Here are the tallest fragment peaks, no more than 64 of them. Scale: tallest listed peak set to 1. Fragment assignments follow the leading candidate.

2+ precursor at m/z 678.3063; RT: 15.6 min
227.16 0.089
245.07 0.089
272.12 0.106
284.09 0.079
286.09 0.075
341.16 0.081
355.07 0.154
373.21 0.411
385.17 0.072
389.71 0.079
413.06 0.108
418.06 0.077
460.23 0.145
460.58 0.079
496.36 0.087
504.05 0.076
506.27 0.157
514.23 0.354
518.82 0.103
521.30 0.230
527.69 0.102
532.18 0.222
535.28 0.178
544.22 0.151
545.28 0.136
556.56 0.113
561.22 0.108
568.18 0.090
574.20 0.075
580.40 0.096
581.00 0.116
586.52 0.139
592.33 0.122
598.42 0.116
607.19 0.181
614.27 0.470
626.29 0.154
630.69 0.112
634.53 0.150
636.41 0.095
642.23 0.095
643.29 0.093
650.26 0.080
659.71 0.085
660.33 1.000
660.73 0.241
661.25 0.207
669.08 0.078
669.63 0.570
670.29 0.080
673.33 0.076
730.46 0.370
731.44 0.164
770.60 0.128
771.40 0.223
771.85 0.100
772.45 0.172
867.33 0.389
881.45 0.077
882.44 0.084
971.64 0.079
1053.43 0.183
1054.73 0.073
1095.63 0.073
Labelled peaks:
* 544.22 = y4
* 673.33 = y5
* 730.46 = y6
* 867.33 = y7
* 607.19 = y10^2
* 418.06 = b4
* 626.29 = b6
* 1053.43 = y9 or b10
* 669.63 = prec-H2O^2
* 731.44 = y6+i
Leading candidate: AAC(cam)DAHGEQLQR
Estimated confidence: 0.99
Molecular formula: C53H86N20O20S | Calculated monoisotopic mass: 1354.6048 Da | Mass error: -5.0 ppm | Cleavages seen: 6 of 11 | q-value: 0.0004 | Taxon: Prymnesium parvum

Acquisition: Species: Prymnesium parvum. The sample: strain: 12B1; material: lyophilized cell pellet; extract: tryptic peptides (urea/SDS lysate). Digested with trypsin. Tandem mass spectra were obtained on Orbitrap Fusion by means of CID fragmentation. Low-resolution MS/MS; allow 0.5 m/z on fragment masses.